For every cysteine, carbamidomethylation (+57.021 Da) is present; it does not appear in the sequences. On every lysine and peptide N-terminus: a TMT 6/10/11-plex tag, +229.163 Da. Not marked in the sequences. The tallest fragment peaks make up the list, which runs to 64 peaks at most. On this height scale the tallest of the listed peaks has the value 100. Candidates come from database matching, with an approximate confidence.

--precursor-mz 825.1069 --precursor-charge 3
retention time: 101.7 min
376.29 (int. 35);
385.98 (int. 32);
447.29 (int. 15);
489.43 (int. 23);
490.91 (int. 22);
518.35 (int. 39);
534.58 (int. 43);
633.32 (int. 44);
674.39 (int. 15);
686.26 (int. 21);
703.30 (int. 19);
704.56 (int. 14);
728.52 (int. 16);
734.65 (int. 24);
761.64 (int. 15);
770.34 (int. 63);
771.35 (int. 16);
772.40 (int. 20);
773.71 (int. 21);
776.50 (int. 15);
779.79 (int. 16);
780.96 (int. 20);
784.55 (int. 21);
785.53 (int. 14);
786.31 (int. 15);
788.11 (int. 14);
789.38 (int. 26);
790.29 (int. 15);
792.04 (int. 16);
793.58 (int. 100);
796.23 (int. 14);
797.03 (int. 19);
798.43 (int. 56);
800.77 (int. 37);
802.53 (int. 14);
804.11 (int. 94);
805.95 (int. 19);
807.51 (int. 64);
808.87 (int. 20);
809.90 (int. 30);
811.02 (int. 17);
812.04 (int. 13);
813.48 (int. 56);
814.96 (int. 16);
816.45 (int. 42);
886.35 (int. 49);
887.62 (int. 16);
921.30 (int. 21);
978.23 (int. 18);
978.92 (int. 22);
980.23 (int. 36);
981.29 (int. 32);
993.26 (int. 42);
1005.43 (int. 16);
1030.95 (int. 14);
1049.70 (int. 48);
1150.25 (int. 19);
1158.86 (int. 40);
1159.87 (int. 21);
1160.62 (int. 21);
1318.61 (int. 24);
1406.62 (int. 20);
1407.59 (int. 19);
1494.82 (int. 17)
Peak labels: y1 at 376.29 | y5(2+) or a2 at 385.98 | y2 at 447.29 | y7(2+) at 490.91 | y3 at 518.35 | y8(2+) at 534.58 | y4 at 633.32 | b5 at 728.52 | y5 at 770.34 | y5 isotope at 771.35 | b13(2+) at 796.23 | b7 at 886.35 | b15(2+) at 921.30 | b16(2+) at 978.92 | y17(2+) at 1030.95 | b18(2+) or b8 at 1049.70 | b11 at 1406.62 | b11 isotope at 1407.59
Interpretation: ALVNTTGYQNDSPLHDAAK
P(correct): 99%
Modifications: only the fixed ones | Elemental formula: C102[13C]8H175N27[15N]2O35 | Source protein: BRCA1-associated RING domain protein 1 (BARD1, Q99728) | Residues: 485-503 | Precursor neutral mass: 2472.299 Da

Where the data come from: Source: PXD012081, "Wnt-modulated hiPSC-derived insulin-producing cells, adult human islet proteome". The sample derives from Homo sapiens. Recorded for this sample: run type: fraction series; material: hiPSC-derived pancreatic endocrine cells and adult pancreatic islets (mixed in TMT pool); extract: basic pH reversed-phase peptide fraction. The digesting enzyme was trypsin. MS/MS on Orbitrap Fusion, fragmentation by CID. The fragment scans are low resolution (about ±0.5 m/z).